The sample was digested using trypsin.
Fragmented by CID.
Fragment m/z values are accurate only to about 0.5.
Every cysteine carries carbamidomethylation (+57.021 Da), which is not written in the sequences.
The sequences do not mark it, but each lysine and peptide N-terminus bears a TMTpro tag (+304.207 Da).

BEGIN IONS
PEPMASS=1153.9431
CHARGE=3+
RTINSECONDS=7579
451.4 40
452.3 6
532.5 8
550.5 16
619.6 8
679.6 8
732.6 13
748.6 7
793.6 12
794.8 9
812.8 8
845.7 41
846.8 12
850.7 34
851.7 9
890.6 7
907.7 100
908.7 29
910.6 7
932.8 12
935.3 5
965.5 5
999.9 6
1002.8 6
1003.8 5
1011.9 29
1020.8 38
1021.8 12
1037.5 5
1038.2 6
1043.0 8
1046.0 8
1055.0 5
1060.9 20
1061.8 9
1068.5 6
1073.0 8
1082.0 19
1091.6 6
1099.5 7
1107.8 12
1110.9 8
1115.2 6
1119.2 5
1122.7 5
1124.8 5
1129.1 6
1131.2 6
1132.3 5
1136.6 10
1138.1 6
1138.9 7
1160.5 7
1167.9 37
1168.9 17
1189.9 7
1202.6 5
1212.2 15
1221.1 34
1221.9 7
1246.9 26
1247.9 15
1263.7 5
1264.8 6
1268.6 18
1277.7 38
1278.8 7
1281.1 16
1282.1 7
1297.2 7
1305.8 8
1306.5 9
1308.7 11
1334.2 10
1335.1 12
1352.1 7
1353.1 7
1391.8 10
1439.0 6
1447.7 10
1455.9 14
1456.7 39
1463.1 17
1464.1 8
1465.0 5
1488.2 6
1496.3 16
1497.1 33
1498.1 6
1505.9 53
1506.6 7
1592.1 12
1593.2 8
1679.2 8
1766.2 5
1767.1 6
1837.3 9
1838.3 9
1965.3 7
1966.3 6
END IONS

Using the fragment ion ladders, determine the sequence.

Converting the precursor at m/z 1153.9431 (3+) to neutral mass gives 3458.807 Da.

The y series goes from the C-terminus, and its starting value is water plus a proton (19.018):
y1 451.4: +432.4 = K(+304.21)
y2 550.5: +99.1 = V
y3 679.6: +129.1 = E
y4 793.6: +114.0 = N
y5 850.7: +57.1 = G
y6 907.7: +57.0 = G
y7 1020.8: +113.1 = L/I
y8 1167.9: +147.1 = F
y9 1281.1: +113.2 = L/I
y10 1352.1: +71.0 = A
y11 1439.0: +86.9 = S
Delta (MH+ - last y): 2020.8 = a gap that this step does not resolve

b ladder, read from the N-terminal end, beginning with a proton (1.007):
b? 532.5: +531.5 = a gap (could be A + R, or L/I + N, or Q + V, after taking off the terminal +304.21, in either order)
b? 619.6: +87.1 = S
b? 732.6: +113.0 = L/I
b? 845.7: +113.1 = L/I
b? 932.8: +87.1 = S
b? 1060.9: +128.1 = Q
b? 1246.9: +186.0 = a gap (could be W, or A + D, or E + G, or S + V, in either order)
b? 1463.1: +216.2 = a gap (could be D + T, or E + S, in either order)
b? 1592.1: +129.0 = E
b? 1679.2: +87.1 = S
b? 1766.2: +87.0 = S
b? 1965.3: +199.1 = a gap (could be A + Q, in either order)

Given the precursor mass, the b ion at 1965.3 and the y ion at 1439.0 break bonds that are 56.5 apart: G

So far the sequence reads {531.5}SLLSQ{186.0}{216.2}ESS{199.1}GSALFLGGNEVK, with masses in place of the unread parts. Any L could be I.

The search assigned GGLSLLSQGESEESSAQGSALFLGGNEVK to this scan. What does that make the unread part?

[+304.2071]-GGL accounts for the 531.5 gap (calc. 531.334).
GE accounts for the 186.0 gap (calc. 186.064).
SE accounts for the 216.2 gap (calc. 216.075).
AQ accounts for the 199.1 gap (calc. 199.096).
Its calculated mass is 3458.803 Da, and the precursor gives 3458.807.

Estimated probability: 0.99
Labelled peaks: 451.4: y1; 452.3: y1+i; 532.5: b3; 550.5: y2; 619.6: b4; 679.6: y3; 732.6: b5; 748.6: y12^2; 793.6: y4; 812.8: y13^2; 845.7: b6; 846.8: b6+i; 850.7: y5; 851.7: y5+i; 890.6: y6-NH3; 907.7: y6; 908.7: y6+i; 932.8: b7; 935.3: y16^2; 999.9: y17^2; 1011.9: b18^2; 1020.8: y7; 1021.8: y7+i; 1060.9: b8; 1061.8: b8+i; 1082.0: b20-H2O^2; 1107.8: y19^2; 1167.9: y8; 1168.9: y8+i; 1221.1: b22^2; 1246.9: b10; 1247.9: b10+i; 1264.8: y22^2; 1268.6: b23-H2O^2; 1281.1: y9; 1282.1: y9+i; 1305.8: b24^2; 1352.1: y10; 1353.1: y10+i; 1439.0: y11; 1455.9: b27^2 or y26-H2O^2; 1463.1: b12; 1464.1: b12+i; 1592.1: b13; 1593.2: b13+i; 1679.2: b14; 1766.2: b15; 1767.1: b15+i; 1965.3: b17; 1966.3: b17+i